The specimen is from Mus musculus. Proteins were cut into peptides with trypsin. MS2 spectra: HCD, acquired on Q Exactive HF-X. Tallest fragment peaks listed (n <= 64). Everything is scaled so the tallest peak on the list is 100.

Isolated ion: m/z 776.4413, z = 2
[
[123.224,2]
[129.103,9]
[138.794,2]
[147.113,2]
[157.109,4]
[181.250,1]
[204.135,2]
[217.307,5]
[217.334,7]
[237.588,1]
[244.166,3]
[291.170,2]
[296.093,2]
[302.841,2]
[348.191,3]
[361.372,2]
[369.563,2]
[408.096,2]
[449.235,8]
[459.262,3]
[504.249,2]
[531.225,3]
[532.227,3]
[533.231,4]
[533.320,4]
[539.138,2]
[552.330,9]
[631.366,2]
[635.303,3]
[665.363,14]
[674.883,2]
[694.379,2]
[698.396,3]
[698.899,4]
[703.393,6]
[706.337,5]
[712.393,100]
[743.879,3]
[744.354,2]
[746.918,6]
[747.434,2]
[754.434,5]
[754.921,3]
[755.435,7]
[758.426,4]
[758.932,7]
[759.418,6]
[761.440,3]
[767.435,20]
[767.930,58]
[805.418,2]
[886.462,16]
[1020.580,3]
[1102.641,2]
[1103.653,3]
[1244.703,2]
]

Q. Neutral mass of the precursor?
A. Neutral mass = 2 × (m/z − 1.00728) = 1550.868 Da.

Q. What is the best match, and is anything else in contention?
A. RHRVVVVAGETGSGK (99%)

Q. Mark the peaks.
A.
y1-H2O 129.103
y1 147.113
y2 204.135
y3 291.170
y4 348.191
y5 449.235
b10²⁺ 552.330
b12²⁺ 631.366
y7 635.303
b13²⁺ 674.883
b14-H2O²⁺ 694.379
y14²⁺ 698.396
y14²⁺ M+1 698.899
b14²⁺ 703.393
y8 706.337
precursor-H2O²⁺ 767.435
precursor-NH3²⁺ 767.930
y9 805.418
y10-H2O 886.462
b10 1103.653
b12-NH3 1244.703

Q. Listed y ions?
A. y1, y2, y3, y4, y5, y7, y8, y9 and y14.